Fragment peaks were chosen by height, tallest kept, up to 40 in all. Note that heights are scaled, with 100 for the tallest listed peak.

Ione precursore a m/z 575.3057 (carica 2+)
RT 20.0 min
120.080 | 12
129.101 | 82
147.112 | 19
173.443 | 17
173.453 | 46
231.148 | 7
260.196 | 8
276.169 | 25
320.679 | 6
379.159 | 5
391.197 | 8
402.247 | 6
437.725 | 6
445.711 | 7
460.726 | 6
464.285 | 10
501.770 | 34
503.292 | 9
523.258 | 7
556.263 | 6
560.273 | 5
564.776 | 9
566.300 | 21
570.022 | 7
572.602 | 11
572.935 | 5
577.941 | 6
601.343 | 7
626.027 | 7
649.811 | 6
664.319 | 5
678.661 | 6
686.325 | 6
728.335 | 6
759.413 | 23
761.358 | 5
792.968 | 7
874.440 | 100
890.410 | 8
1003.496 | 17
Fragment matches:
m/z 120.080: immonium F
m/z 129.101: y1-H2O
m/z 147.112: y1
m/z 260.196: y2
m/z 276.169: b2
m/z 391.197: b3
m/z 437.725: y8 2+
m/z 445.711: b8 2+
m/z 464.285: y4
m/z 501.770: y9 2+
m/z 566.300: p-H2O 2+
m/z 601.343: y5
m/z 686.325: b6
m/z 759.413: y7
m/z 874.440: y8
m/z 890.410: b8
m/z 1003.496: b9
What it could be:
- FKDSAHGFLK (confidence 99%)
Monoisotopic mass: 1148.5978 Da
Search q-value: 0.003
Source protein: Serotransferrin (TF, P02787)
Position in protein: 314-323
Organism: Homo sapiens
Precursor neutral mass: 1148.597 Da
Specificity: one end was not made by the enzyme
Order not shown by the fragments: S4-A5, G7-F8

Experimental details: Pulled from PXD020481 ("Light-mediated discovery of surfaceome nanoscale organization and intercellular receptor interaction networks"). Development of LUX-MS, a light-triggered singlet oxygen generator proximity-labelling method for mapping cell surface protein interactions. These runs are the in vitro calibration experiment: SOG-coupled human transferrin was illuminated or kept in the dark, with or without biocytin-hydrazide, to find the light-induced amino acid modifications and their capture by hydrazide. Thiorhodamine-coupled holo-transferrin in D2O PBS ± 5 mM biocytin-hydrazide, illuminated at 590 nm for 15 min or kept dark; trypsin digest, C18 cleanup; nanoLC C18 reversed phase, Orbitrap DDA, HCD; open modification search. Experimental condition: organism: Homo sapiens; material: purified holo-transferrin coupled to thiorhodamine singlet oxygen generator; biocytin-hydrazide: none; method: nanoLC reversed phase C18, Orbitrap Fusion Lumos, data-dependent acquisition. The proteins were cleaved with trypsin. Fragmentation = HCD.